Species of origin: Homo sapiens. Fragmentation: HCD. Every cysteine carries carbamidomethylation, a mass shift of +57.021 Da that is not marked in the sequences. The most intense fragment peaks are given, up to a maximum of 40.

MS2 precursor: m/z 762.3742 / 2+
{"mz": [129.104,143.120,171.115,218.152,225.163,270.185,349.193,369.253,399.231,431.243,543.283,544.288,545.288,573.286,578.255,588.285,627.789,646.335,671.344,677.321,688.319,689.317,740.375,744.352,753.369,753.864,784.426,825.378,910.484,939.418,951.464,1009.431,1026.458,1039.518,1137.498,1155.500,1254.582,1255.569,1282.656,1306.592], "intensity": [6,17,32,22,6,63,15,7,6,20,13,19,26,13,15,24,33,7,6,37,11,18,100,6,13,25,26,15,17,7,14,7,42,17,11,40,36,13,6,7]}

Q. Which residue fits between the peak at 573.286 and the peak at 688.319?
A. The two peaks differ by 115.033; this matches aspartate (D), residue mass 115.027.

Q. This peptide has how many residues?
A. 14 residues in total.

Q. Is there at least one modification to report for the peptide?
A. Negative.

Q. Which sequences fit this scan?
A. GIVVESNHDSHMAK
Confidence in the match: 99%
Also possible: none

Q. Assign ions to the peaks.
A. {"218.152": "y2 +AK", "349.193": "y3 +M", "573.286": "y5 +SH", "688.319": "y6 +D", "825.378": "y7 +H", "939.418": "y8 +N", "1026.458": "y9 +S", "1155.500": "y10 +E", "578.255": "y10 2+", "1254.582": "y11 +V", "627.789": "y11 2+", "677.321": "y12 2+ +V", "171.115": "b2 +GI", "270.185": "b3 +V", "369.253": "b4 +V", "951.464": "b9", "588.285": "b11 2+ +SH", "1306.592": "b12 +M", "689.317": "b13 2+ +A", "129.104": "y1-H2O", "1009.431": "y9-NH3", "1137.498": "y10-H2O", "143.120": "a2", "753.369": "precursor-H2O 2+", "753.864": "precursor-NH3 2+"}

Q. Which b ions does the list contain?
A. b2, b3, b4, b9, b11, b12 and b13.

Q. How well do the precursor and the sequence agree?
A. The mass error is +9.2 ppm, as the calculated m/z is 762.3672.

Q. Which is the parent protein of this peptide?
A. Na(+)/H(+) exchange regulatory cofactor NHE-RF3 (PDZK1, Q5T2W1), residues 487 to 500.